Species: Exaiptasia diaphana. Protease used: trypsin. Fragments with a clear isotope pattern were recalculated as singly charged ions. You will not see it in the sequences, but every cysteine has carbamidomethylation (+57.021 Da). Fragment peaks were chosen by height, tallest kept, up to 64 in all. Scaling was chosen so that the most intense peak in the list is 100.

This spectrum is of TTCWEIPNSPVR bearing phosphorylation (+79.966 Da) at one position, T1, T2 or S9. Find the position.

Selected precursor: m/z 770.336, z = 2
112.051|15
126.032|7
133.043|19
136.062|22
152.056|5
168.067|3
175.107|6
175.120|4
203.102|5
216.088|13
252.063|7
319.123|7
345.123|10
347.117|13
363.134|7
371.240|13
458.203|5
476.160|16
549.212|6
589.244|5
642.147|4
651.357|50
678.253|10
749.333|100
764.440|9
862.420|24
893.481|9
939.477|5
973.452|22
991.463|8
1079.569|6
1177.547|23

Putting the modification on S9 matches y6 at 749.333, y7 at 862.420 and y9 at 1177.547; putting it on T2 does not. The fragment evidence, y6 at 749.333, y7 at 862.420 and y9 at 1177.547, agrees with S9 but not with T1. Assigned site S9: TTCWEIPNS(ph)PVR.

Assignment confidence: firm
Fragment matches: 175.120: y1 | 371.240: y3 | 749.333: y6 | 862.420: y7 | 991.463: y8 | 1177.547: y9 | 203.102: b2 | 363.134: b3 | 549.212: b4 | 678.253: b5 | 651.357: y6-98 | 764.440: y7-98 | 893.481: y8-98 | 973.452: y8-18 | 1079.569: y9-98 | 345.123: b3-18 | 175.107: a2 | 319.123: int(CW-28) | 347.117: int(CW) | 476.160: int(CWE) | 589.244: int(CWEI) | 133.043: imm(C(cam))